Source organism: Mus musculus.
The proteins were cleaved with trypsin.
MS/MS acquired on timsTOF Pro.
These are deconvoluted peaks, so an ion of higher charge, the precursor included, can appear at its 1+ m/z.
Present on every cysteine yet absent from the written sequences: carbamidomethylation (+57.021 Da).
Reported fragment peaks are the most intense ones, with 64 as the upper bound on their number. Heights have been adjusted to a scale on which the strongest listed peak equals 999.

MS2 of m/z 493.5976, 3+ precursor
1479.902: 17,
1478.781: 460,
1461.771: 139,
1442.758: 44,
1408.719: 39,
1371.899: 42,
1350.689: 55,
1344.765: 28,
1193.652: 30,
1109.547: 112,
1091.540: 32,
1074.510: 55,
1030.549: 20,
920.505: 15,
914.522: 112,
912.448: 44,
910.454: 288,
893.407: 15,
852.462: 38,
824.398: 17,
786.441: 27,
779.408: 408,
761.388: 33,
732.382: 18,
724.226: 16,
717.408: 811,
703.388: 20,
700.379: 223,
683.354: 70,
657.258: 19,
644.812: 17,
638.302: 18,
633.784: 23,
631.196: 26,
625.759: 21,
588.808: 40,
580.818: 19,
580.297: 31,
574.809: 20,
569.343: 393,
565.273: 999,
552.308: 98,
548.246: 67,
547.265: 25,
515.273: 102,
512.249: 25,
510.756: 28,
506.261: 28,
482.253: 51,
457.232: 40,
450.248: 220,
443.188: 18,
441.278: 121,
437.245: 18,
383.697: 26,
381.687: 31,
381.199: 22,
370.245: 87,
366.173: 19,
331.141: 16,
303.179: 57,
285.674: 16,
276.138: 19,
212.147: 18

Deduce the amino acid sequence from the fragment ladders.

Taking the precursor at m/z 493.5976 with its charge of 3+, we get a neutral mass of 1477.771 Da.

y series from the C-terminal end, starting value H2O + H+ (19.018):
y2 303.179: +284.161 = tentatively Q + R, order unknown
y3 450.248: +147.069 = F
y4 565.273: +115.025 = D
y? 779.408: +214.135 = tentatively L/I + T, order unknown
y? 910.454: +131.046 = M
y? 1109.547: +199.093 = tentatively A + Q, order unknown
y? 1350.689: +241.142 = tentatively L/I + Q, order unknown
Remaining mass between the last y ion and MH+: 128.09 = K

Start at 1.007 (a proton) and follow the b series from the N-terminus:
b? 370.245: +369.238 = a stretch of undetermined residues
b? 441.278: +71.033 = A
b? 569.343: +128.065 = Q
b? 700.379: +131.036 = M
b? 914.522: +214.143 = tentatively L/I + T, order unknown

That gives K[gap 241.142]AQM[gap 214.143]DF[gap 284.161]; these steps do not settle the rest.

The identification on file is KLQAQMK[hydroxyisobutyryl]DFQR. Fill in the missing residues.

LQ accounts for the 241.142 gap (calc. 241.143).
K[hydroxyisobutyryl] accounts for the 214.143 gap (calc. 214.132).
QR accounts for the 284.161 gap (calc. 284.160).
Total: 1477.771 Da calculated, 1477.771 Da from the precursor.

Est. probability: 90%
Interpreted peaks: 303.179 (y2), 450.248 (y3), 565.273 (y4), 779.408 (y5), 910.454 (y6), 1109.547 (y8), 1350.689 (y10), 370.245 (b3), 441.278 (b4), 569.343 (b5), 700.379 (b6), 914.522 (b7), 515.273 (b8++), 588.808 (b9++), 547.265 (y4-H2O), 548.246 (y4-NH3), 761.388 (y5-H2O), 381.199 (y5-H2O++), 381.687 (y5-NH3++), 893.407 (y6-NH3), 510.756 (y7-H2O++), 1091.540 (y8-H2O), 552.308 (b5-NH3), 683.354 (b6-NH3), 506.261 (b8-H2O++), 580.297 (b9-NH3++), 1478.781 (precursor), 276.138 (int. FQ)